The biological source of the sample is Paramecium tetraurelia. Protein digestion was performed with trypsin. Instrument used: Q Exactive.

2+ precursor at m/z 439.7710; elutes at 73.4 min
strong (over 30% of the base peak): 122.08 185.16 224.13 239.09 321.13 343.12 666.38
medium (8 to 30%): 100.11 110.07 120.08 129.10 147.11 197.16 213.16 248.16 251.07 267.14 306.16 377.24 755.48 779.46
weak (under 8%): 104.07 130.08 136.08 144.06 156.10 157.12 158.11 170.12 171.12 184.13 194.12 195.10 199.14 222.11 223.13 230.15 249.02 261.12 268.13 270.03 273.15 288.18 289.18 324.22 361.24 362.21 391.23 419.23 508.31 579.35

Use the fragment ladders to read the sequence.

Precursor at m/z 439.7710 and 2+, hence neutral mass 877.527 Da.

y series, read from the C-terminus, beginning at water plus a proton (19.018):
y2 248.16: +229.14 = tentatively K + T, order unknown
y3 361.24: +113.08 = L/I
y4 508.31: +147.07 = F
y5 579.35: +71.04 = A
y6 666.38: +87.03 = S
y7 779.46: +113.08 = L/I
End of the y ladder to MH+: 99.07 = V

From these steps alone: VLSAFL{229.14}. Mass does not tell L from I, so L stands for either.

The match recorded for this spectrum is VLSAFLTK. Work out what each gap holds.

TK accounts for the 229.14 gap (calc. 229.143).
Peptide mass: 877.527 Da (calculated).

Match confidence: confident
Peak labels: y2 248.16 | y3 361.24 | y4 508.31 | y5 579.35 | y6 666.38 | y7 779.46 | b2 213.16 | y2-18 230.15 | a2 185.16